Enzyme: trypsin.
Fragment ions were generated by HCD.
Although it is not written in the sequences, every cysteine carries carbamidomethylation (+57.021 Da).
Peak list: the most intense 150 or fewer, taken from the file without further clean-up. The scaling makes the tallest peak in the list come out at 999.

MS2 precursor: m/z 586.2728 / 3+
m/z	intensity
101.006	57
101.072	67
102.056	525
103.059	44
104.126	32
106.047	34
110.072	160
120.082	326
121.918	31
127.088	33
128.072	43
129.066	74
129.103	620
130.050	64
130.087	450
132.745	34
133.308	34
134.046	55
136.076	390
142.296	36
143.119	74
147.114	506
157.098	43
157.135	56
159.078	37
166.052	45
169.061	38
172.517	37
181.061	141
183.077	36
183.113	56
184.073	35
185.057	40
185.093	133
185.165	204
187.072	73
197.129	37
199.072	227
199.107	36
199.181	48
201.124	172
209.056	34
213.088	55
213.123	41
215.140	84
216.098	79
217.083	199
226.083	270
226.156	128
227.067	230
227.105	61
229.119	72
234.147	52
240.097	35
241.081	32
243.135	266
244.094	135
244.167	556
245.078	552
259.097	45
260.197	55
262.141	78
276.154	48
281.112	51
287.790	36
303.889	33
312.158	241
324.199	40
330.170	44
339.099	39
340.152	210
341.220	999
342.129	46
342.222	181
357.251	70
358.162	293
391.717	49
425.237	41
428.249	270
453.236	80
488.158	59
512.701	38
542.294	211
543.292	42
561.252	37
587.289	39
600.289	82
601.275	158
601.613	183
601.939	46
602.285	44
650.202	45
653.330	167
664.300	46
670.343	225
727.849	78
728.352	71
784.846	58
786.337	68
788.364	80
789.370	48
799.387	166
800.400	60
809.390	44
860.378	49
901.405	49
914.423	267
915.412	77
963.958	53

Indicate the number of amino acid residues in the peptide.
Peptide length = 15 residues.

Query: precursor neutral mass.
(m/z − 1.00728) × 3 = 1755.797 Da.

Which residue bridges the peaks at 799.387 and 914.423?
A difference of 115.036 is observed; it matches aspartate (D), residue mass 115.027.

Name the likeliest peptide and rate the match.
  EDILENEDEQNSPPK (confidence 0.99)

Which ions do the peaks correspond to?
y1 (147.11), y2 (244.17), y3 (341.22), y4 (428.25), y5 (542.29), y7 (799.39), y8 (914.42), b2 (245.08), b3 (358.16), b5 (600.29), y1-H2O (129.10), y1-NH3 (130.09), y2-H2O (226.16), y6-NH3 (653.33), b2-H2O (227.07), b3-H2O (340.15), b4-H2O (453.24), a1 (102.06), a2 (217.08), a3 (330.17), int. SP-CO (157.10), int. SP (185.09), int. DI-CO (201.12), int. LE-CO (215.14), int. EN-CO (216.10), int. EN-H2O (226.08), int. DI (229.12), int. LE (243.14), int. EN (244.09), imm Q (101.07), a1 M+1 (103.06), y3 M+1 (342.22), y5 M+1 (543.29)

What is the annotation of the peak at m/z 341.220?
m/z 341.220, ion y3, the last 3 residues (PPK), charge 1+.

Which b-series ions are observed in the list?
b2, b3 and b5.

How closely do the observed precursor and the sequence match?
Against the calculated m/z of 586.2672, the error is +9.5 ppm.